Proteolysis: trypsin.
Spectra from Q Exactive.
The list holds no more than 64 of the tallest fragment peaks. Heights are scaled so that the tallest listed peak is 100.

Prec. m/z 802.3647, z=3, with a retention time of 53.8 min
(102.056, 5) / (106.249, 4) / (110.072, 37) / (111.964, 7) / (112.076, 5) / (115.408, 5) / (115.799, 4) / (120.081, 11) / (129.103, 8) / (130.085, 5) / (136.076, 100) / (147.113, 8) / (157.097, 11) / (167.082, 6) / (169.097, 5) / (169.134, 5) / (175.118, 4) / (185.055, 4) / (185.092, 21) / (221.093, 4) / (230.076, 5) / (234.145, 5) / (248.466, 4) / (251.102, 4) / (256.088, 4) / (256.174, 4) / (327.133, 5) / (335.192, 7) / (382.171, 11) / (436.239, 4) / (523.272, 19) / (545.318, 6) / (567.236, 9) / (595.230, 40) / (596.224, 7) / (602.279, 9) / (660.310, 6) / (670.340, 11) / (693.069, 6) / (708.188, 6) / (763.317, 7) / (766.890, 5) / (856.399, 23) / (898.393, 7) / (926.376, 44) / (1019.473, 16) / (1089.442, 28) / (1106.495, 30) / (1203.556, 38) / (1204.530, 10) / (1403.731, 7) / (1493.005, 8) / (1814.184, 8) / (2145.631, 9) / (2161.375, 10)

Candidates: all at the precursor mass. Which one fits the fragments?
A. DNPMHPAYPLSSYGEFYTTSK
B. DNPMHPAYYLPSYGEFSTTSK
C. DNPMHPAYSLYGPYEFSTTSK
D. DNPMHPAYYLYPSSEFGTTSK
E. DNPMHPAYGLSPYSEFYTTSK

Answer: B
Matches among the b and y ions: 10 for A, 17 for B, 12 for C, 14 for D and 10 for E.

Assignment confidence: near certain, 99%
Identified fragments: 136.076 = Imm-Y | 926.376 = b8 | 595.230 = b5 | 1203.556 = y11 | 110.072 = Imm-H | 1106.495 = y10 | 1089.442 = b9 | 856.399 = y8 | 185.092 = PS internal | 523.272 = y5 | 1019.473 = y9 | 157.097 = PS-28 internal | 670.340 = y6 | 120.081 = Imm-F | 602.279 = y11^2+ | 567.236 = a5 | 129.103 = y1-18 | 147.113 = y1 | 335.192 = y3 | 763.317 = b7 | 167.082 = PS-18 internal | 234.145 = y2 | 230.076 = b2 | 169.097 = PA internal | 327.133 = b3 | 102.056 = Imm-E | 130.085 = y1-17 | 436.239 = y4 | 251.102 = SY internal | 221.093 = YG internal